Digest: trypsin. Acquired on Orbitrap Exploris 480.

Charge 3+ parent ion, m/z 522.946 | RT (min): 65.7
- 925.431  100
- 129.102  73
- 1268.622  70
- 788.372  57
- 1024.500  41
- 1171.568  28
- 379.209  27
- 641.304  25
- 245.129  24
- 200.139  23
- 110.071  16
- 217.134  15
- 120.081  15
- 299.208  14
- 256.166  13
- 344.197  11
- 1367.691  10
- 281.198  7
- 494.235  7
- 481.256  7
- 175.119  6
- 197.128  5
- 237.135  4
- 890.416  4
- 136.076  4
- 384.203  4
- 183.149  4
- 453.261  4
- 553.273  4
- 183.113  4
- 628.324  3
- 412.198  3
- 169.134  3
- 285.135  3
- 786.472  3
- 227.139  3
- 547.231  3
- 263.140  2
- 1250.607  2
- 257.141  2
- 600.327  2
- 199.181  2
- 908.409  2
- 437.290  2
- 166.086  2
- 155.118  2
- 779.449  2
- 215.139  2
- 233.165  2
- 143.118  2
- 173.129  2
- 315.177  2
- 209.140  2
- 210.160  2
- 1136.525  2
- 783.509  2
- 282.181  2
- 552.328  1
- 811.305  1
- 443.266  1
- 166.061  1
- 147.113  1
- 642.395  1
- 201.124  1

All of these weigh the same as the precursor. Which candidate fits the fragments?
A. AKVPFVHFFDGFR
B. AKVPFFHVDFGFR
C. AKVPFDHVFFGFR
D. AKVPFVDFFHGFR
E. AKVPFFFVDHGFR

Answer: A
Count the b and y ions that match: 14 for A, 9 for B, 8 for C, 10 for D and 8 for E.

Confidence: 0.99
Identified fragments:
110.07 → imm(H)
120.08 → imm(F)
169.13 → VP-CO internal
175.12 → y1
183.11 → b2-NH3
197.13 → VP internal
200.14 → b2
209.14 → VH-CO internal
217.13 → PF-CO internal
237.14 → VH internal
245.13 → PF internal
257.14 → HF-CO internal
281.20 → b3-H2O
282.18 → b3-NH3
285.14 → HF internal
299.21 → b3
344.20 → VPF internal
379.21 → y3
384.20 → FVH internal
443.27 → VPFV internal
481.26 → PFVH internal
494.24 → y4
547.23 → HFFD internal
628.32 → PFVHF internal
641.30 → y5
642.40 → b6
779.45 → b7
788.37 → y6
908.41 → y7-NH3
925.43 → y7
1024.50 → y8
1171.57 → y9
1250.61 → y10-H2O
1268.62 → y10
1367.69 → y11